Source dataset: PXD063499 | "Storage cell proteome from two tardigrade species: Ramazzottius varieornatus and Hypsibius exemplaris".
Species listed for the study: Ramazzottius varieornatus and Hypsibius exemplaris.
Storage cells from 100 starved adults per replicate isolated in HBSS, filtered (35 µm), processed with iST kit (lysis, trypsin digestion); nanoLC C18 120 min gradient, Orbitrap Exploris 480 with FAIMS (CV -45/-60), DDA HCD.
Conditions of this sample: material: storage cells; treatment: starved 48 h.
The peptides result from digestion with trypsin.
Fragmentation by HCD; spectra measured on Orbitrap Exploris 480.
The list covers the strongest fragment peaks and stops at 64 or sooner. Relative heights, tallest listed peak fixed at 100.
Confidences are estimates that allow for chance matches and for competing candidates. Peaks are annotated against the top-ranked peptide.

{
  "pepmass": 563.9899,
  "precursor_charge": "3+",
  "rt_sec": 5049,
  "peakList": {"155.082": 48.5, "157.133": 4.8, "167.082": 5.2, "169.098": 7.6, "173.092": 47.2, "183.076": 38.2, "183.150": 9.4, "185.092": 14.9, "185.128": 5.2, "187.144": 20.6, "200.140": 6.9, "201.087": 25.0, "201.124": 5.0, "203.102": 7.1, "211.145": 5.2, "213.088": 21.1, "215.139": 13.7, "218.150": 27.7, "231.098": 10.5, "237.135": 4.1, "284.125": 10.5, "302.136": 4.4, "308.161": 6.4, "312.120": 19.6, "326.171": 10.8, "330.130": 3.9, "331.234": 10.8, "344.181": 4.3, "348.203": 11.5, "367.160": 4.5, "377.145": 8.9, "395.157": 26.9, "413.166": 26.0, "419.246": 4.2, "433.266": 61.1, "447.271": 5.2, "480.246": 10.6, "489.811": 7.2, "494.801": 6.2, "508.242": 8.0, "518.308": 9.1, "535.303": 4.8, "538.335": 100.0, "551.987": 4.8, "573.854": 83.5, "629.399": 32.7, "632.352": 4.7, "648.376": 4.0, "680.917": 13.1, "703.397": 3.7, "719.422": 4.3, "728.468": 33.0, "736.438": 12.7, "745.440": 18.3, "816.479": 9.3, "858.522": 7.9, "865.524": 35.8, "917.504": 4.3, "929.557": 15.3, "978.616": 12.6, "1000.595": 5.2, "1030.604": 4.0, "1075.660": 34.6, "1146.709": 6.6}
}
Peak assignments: 157.133: int(LA-CO), 169.098: int(AP), 173.092: a2, 183.076: b2-H2O, 183.150: int(PL-CO), 185.128: int(LA), 187.144: int(TL-CO), 200.140: y2-H2O, 201.087: b2, 201.124: y2-NH3, 203.102: int(ET-CO), 211.145: int(PL), 213.088: int(ET-H2O), 215.139: int(TL), 218.150: y2, 231.098: int(ET), 237.135: int(HV), 302.136: a3, 312.120: b3-H2O, 326.171: int(ETL-H2O), 330.130: b3, 331.234: y3, 344.181: int(ETL), 348.203: int(PLH), 413.166: b4-H2O, 433.266: y8 2+, 447.271: int(PLHV), 489.811: y9 2+, 518.308: int(PLHVA), 538.335: y10 2+, 573.854: y11 2+, 629.399: y6, 632.352: int(PLHVAN), 680.917: y13 2+, 728.468: y7, 736.438: y14-H2O 2+, 745.440: y14 2+, 865.524: y8, 978.616: y9, 1075.660: y10, 1146.709: y11
Rank 1: EAETLAPLHVANILAK
Est. probability: 99%
Formula: C76H128N20O23 | Calculated monoisotopic mass: 1688.9461 Da | Explained intensity: 79% | Cleavages seen: 10 of 15 | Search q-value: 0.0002 | Protein: Electron transfer flavoprotein subunit beta (RvY_08680-1, A0A1D1VFW0) | Organism: Ramazzottius varieornatus | Observed mass: 1688.948 Da